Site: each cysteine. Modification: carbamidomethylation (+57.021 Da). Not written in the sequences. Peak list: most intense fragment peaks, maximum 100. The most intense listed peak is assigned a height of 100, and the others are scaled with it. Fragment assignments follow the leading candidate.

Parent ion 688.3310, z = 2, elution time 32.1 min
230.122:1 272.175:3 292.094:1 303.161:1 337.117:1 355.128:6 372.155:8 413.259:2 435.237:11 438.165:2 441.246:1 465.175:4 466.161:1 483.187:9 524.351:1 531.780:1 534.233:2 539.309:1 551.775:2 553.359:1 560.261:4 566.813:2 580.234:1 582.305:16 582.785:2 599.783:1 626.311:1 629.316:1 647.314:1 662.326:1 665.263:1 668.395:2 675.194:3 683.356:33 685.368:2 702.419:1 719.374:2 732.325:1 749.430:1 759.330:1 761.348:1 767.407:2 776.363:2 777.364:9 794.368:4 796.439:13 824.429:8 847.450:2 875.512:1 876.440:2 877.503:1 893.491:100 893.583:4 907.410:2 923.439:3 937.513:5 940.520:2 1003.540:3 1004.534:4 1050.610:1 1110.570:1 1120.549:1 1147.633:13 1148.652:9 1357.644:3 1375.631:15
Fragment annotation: y7 at 893.491; y5 at 683.356; y4 at 582.305; y6 at 796.439; y3 at 435.237; b4 at 483.187; int(QDQ) at 372.155; b3 at 355.128; y8-NH3 at 1004.534; b4-H2O at 465.175; b7 at 794.368; b8-H2O at 923.439; y8-H2O at 1003.540; y2 at 272.175; b7-H2O at 776.363; b5 at 580.234; b3-H2O at 337.117; b4-NH3 at 466.161
Matches:
#1 (-17.03)-QQDQPLTFYPR (prob. 0.90)
Modifications: cyclisation to pyroglutamate on the N-terminus
Molecular formula: C63H90N16O19
Error: -6.8 ppm
Backbone bonds with an ion: 7 of 10
Precursor neutral mass: 1374.647 Da
Order not fixed by the main ion series: Q1-D3, P10-R11

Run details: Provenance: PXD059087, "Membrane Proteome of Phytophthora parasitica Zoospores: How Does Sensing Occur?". Species: Phytophthora nicotianae. Experimental condition: material: zoospore flagella membrane fraction; time: zoospore stage; medium: V8 liquid medium, then 2% water agar for 7 days, zoospores released in water; extract: membrane-enriched (Mem-PER), SDS-PAGE gel band in-gel tryptic digest. Proteins were digested with trypsin. The spectra were recorded on timsTOF Pro.